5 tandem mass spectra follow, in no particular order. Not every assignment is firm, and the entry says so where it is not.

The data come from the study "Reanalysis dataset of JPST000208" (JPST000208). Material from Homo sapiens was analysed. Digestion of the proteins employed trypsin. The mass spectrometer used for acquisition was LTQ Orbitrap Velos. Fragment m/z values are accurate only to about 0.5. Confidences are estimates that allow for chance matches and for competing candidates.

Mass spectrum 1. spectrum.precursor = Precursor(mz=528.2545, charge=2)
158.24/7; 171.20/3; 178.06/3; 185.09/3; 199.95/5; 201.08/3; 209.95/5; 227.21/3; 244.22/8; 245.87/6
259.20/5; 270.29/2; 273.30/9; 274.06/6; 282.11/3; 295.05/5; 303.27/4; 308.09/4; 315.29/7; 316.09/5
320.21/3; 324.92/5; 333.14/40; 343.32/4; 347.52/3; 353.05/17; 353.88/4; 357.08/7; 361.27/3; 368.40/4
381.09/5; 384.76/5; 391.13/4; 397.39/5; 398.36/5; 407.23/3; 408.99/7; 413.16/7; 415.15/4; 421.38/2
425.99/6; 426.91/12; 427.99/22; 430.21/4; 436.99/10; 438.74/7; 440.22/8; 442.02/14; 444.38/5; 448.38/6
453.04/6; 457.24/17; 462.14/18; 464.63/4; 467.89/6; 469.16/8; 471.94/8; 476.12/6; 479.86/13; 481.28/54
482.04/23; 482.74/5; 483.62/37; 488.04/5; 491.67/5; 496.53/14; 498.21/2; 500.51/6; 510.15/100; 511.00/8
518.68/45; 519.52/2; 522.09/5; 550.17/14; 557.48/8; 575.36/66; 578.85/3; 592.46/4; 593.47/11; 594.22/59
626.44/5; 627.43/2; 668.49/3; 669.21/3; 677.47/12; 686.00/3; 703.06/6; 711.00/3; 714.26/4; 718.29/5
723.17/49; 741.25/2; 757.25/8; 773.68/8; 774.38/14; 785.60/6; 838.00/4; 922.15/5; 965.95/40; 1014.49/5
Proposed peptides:
1. [Gln->pyro-Glu]-QAVAQLEDQA (prob. 99%)
Ion assignments: b3 = 282.11, y3 = 333.14, b4 = 353.05, b4 M+1 = 353.88, y4 = 462.14, b5 = 481.28, y5 = 575.36, b6 = 594.22, b7 = 723.17, y7 = 774.38

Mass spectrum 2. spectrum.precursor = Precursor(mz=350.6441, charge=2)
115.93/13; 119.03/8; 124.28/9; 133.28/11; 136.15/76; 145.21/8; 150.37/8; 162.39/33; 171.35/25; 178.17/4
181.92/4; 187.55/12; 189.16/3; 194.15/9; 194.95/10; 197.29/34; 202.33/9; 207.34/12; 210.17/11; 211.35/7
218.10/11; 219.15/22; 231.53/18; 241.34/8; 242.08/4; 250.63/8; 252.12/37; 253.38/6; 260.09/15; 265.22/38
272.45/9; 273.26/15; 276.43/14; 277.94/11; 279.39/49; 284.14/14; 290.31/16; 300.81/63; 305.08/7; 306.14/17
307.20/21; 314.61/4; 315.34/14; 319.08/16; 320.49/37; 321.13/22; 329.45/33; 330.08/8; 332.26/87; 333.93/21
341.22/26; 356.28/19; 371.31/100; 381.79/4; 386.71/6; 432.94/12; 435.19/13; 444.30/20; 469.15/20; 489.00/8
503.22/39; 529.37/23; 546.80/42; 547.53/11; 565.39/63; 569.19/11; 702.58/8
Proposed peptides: unassigned

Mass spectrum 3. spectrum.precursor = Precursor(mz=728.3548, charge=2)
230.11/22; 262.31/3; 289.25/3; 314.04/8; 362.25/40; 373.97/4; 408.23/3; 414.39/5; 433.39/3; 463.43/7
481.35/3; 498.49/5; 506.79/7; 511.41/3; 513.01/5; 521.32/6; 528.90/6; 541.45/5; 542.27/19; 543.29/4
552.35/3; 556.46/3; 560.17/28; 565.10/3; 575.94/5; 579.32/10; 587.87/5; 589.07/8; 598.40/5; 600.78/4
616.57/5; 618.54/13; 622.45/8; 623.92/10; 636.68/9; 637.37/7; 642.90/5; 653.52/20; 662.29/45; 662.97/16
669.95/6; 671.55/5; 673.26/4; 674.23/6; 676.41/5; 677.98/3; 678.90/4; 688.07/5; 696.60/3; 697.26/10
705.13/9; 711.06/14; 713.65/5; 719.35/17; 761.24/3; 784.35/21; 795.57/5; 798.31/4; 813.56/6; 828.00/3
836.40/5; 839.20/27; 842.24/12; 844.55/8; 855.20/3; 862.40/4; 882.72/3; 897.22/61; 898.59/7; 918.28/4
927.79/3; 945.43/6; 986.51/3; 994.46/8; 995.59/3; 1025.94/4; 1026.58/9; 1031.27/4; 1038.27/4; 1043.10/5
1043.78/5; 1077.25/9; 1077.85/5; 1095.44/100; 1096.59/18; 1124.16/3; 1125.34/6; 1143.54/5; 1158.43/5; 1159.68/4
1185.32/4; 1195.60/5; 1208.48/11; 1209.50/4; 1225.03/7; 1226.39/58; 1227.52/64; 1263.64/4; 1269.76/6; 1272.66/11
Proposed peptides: no confident match

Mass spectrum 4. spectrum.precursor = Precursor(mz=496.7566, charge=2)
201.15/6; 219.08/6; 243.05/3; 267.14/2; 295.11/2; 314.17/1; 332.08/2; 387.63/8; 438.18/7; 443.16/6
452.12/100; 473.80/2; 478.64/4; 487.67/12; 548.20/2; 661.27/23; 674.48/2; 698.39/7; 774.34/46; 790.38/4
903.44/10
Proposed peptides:
1. M[Oxidation]ALSPSATAK (prob. 55%)
2. anything else (prob. 45%)
Ion assignments: b2 = 219.08, b3-H2O = 314.17, b3 = 332.08, y8++ = 387.63, precursor-H2O++ = 487.67, y7 = 661.27, y8 = 774.34

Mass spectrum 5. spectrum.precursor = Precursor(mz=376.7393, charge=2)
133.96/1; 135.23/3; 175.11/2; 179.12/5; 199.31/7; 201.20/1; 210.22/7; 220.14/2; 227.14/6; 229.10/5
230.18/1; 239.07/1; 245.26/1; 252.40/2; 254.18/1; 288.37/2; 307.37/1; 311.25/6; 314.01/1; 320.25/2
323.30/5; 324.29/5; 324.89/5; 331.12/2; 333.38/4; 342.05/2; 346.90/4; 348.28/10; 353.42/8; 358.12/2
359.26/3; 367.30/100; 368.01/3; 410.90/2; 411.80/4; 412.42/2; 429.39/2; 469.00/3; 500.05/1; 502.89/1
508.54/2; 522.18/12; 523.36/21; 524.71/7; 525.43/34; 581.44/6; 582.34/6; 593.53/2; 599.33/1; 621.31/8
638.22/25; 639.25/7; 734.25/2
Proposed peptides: no confident match